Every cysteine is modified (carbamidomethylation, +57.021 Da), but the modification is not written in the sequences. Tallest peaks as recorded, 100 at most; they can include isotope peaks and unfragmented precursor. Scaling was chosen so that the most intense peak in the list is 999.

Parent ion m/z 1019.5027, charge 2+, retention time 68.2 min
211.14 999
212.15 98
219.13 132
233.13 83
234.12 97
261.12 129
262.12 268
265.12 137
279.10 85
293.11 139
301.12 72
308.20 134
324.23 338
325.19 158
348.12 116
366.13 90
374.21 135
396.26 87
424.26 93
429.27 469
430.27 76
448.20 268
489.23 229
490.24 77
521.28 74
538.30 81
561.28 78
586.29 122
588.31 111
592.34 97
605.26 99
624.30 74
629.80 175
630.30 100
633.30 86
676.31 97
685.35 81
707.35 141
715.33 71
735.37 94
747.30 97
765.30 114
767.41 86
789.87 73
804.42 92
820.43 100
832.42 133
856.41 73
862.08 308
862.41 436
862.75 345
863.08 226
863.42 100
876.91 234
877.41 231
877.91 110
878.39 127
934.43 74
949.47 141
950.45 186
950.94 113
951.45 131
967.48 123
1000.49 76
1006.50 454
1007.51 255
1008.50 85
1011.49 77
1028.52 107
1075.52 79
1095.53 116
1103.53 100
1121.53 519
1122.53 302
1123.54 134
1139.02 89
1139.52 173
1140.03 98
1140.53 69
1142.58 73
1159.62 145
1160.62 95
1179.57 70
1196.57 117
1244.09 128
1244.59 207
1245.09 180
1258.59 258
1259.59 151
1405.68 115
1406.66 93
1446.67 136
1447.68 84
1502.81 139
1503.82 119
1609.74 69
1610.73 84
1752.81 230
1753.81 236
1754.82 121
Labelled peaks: y2 at 219.13, a2 at 234.12, b2 at 262.12, int(PLL) at 324.23, int(YPL) at 374.21, y4 at 429.27, y4 isotope at 430.27, b3 at 448.20, int(KYQT) at 521.28, b4 at 561.28, y5 at 592.34, b10-H2O++ at 633.30, b5 at 676.31, b11-NH3++ at 715.33, b7-NH3 at 950.45, b7-NH3 isotope at 951.45, b7 at 967.48, b8 at 1095.53, b9 at 1196.57, b11 at 1446.67, b11 isotope at 1447.68, b12 at 1609.74, b12 isotope at 1610.73
Candidate: FNWLDKYQTSYYPLLS (prob. 0.99)
PTMs: none
Precursor error: +1.2 ppm
Explained intensity: 22%
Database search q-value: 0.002
Observed mass: 2036.991 Da
Peptide ends: one end was not made by the enzyme

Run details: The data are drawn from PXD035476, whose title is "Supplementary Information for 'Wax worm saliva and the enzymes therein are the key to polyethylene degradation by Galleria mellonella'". Species of origin: Galleria mellonella. Recorded for this sample: material: saliva; time: larva; medium: beeswax. Enzymatic digestion was performed using trypsin. Spectra were acquired on Q Exactive HF.